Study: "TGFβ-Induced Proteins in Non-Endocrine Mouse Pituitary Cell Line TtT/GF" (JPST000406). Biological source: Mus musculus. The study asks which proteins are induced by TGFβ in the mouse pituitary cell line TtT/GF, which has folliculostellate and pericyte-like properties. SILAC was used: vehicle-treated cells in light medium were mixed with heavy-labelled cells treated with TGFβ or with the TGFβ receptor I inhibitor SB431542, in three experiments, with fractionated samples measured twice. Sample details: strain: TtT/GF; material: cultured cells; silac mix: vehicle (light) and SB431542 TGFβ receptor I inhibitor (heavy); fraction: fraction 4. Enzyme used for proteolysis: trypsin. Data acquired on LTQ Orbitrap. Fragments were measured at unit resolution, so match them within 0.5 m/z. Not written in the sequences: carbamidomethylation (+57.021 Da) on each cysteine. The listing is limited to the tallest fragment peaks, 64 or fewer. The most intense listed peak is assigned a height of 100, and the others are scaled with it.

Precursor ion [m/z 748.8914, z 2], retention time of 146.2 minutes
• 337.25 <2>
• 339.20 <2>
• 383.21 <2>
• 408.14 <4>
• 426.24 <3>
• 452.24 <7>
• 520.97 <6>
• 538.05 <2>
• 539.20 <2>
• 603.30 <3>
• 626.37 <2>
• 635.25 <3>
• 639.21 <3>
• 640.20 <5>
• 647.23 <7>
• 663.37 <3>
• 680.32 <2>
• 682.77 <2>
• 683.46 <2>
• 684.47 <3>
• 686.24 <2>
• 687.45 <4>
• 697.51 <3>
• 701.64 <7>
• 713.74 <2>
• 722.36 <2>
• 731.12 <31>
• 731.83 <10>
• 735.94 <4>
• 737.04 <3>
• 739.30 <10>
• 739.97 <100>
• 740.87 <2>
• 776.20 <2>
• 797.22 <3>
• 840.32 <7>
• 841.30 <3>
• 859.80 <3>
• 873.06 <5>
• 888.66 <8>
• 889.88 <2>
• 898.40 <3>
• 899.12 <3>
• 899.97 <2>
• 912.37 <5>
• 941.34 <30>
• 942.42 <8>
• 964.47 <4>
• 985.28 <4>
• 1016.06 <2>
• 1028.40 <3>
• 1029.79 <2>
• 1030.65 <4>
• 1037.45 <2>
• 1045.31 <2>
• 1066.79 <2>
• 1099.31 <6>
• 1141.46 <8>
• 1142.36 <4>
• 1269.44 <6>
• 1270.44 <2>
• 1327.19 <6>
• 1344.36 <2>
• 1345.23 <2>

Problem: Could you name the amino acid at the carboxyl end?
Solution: K, that is, lysine.

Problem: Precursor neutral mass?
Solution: Neutral mass = 2 × (m/z − 1.00728) = 1495.768 Da.

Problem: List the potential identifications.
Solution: QVQSLTCEVDALK(+6.02)
Reliability: 99%

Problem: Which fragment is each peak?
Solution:
- y3, 337.25
- y4, 452.24
- y6, 680.32
- y7, 840.32
- y8, 941.34
- y10, 1141.46
- y11, 1269.44
- y11^2+, 635.25
- b9, 1045.31
- y9-NH3, 1037.45
- b3-NH3, 339.20
- b4-NH3, 426.24
- b6-H2O, 639.21
- b6-NH3, 640.20
- b9-NH3, 1028.40
- prec-H2O^2+, 739.97
- y7 13C, 841.30
- y8 13C, 942.42
- y11 13C, 1270.44

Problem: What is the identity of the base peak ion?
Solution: m/z 739.97 is identified as prec-H2O^2+, representing the whole peptide after loss of water.